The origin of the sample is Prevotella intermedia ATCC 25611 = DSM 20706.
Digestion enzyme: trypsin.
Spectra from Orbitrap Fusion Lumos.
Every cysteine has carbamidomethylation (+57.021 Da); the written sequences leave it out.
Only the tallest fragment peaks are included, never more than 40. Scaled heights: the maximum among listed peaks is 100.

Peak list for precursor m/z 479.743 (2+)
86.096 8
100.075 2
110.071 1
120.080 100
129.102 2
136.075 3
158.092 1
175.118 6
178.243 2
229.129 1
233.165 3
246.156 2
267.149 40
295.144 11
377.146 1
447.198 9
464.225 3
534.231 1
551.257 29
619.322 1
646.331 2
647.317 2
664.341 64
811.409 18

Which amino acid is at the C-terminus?
R, arginine.

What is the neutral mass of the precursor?
It comes to 957.471 Da, via (m/z − 1.00728) × 2.

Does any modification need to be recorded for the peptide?
Yes, it carries dioxidation on W5.

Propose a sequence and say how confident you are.
FFLSW[+31.9898]AR, strong, 90%

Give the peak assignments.
86.096 = imm(L/I), 120.080 = imm(F), 158.092 = y1-17, 175.118 = y1, 229.129 = y2-17, 246.156 = y2, 267.149 = a2, 295.144 = b2, 377.146 = int SW[+31.9898]A, 447.198 = y3-17, 464.225 = y3, 534.231 = y4-17, 551.257 = y4, 646.331 = y5-18, 647.317 = y5-17, 664.341 = y5, 811.409 = y6

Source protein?
Metalloendopeptidase PepO (CLI71_04170, A0A0S3UJX5), residues 608 to 614; it is shared, with other genes numbering 8.

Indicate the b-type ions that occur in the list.
b2.